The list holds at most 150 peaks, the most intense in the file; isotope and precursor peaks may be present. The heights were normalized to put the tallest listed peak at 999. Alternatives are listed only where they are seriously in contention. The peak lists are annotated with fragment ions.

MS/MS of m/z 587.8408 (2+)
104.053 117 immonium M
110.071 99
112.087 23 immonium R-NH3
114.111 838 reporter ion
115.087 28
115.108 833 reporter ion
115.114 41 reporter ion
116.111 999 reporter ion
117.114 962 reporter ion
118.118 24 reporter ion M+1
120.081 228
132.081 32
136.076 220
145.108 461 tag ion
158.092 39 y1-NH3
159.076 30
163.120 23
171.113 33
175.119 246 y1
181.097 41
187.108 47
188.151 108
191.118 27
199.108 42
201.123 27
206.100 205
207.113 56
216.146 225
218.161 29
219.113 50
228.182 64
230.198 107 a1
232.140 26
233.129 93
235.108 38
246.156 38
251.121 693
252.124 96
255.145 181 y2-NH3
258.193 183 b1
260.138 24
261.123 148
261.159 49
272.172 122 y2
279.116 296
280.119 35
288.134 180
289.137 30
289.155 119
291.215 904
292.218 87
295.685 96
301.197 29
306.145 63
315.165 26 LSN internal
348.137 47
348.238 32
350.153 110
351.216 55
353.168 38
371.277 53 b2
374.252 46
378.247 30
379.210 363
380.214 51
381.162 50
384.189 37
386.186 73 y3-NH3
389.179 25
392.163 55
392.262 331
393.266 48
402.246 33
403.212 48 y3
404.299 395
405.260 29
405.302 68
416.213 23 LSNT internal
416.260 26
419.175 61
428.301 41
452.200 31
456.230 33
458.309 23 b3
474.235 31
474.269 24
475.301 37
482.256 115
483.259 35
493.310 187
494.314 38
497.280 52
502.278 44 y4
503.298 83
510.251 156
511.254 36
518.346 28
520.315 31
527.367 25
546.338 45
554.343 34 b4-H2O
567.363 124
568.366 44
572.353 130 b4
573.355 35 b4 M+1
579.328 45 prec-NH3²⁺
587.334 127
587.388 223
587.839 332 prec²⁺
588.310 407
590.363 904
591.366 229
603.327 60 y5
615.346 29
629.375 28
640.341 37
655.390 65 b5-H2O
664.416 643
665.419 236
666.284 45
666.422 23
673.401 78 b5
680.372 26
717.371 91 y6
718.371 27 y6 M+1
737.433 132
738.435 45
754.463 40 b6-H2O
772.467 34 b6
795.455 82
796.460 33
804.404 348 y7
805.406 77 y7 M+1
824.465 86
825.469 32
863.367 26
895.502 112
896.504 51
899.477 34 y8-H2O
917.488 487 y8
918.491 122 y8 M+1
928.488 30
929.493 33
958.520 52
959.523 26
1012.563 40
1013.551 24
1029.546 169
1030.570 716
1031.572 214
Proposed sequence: (itraq4)-LLSNTVMPR, probability 0.99
PTMs: an iTRAQ 4-plex tag on the N-terminus; Chemical formula: C48[13C]3H91N14[15N]O14S; Precursor mass error: +0.8 ppm; Matched intensity: 37%; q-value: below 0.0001; Species: Mus musculus; Stretches of unproven order: none

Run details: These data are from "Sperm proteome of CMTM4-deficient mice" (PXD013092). Sample species: Mus musculus. Sample details: material: sperm; itraq mix: Cmtm4 knockout and wild type. Digestion of the proteins employed trypsin. Mass spectrometer used: Q Exactive.